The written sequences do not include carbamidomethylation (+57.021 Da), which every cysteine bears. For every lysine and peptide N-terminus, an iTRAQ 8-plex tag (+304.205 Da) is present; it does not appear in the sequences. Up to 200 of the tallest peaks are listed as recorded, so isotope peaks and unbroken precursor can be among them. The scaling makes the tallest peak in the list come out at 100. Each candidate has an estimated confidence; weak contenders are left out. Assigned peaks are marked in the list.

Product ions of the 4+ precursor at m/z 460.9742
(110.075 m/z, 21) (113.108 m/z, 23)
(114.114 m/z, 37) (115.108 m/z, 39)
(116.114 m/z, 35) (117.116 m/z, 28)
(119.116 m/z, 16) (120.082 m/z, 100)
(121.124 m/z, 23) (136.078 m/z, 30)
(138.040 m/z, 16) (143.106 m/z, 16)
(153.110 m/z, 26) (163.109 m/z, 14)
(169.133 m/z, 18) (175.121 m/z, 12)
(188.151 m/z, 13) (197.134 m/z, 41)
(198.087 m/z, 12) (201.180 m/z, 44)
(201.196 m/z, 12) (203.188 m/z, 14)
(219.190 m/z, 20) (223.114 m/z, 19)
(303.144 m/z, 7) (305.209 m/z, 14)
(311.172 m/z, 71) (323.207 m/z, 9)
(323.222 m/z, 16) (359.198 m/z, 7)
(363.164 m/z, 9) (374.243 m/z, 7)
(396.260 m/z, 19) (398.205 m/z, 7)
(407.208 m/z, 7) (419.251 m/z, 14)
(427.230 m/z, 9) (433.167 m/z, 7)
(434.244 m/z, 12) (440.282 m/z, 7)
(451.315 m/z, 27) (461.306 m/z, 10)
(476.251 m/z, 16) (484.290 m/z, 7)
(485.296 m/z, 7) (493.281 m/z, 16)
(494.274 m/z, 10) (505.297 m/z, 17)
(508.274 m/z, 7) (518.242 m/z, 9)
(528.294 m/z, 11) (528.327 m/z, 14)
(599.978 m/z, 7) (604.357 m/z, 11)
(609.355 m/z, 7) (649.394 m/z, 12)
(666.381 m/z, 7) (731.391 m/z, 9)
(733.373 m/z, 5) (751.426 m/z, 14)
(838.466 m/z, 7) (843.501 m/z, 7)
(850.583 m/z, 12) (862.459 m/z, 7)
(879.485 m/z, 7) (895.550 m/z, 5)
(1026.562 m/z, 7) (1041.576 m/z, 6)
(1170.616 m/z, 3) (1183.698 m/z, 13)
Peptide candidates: no confident match
Measured neutral mass: 1839.868 Da

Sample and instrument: Derived from Arachis hypogaea. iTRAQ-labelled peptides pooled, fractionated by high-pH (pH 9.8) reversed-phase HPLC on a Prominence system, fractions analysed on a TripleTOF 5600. Conditions of this sample: run type: fraction series; material: shell; extract: high-pH reversed-phase peptide fraction; itraq channels: mixed treatment conditions. Digested with trypsin. What were the spectra measured on? TripleTOF 5600.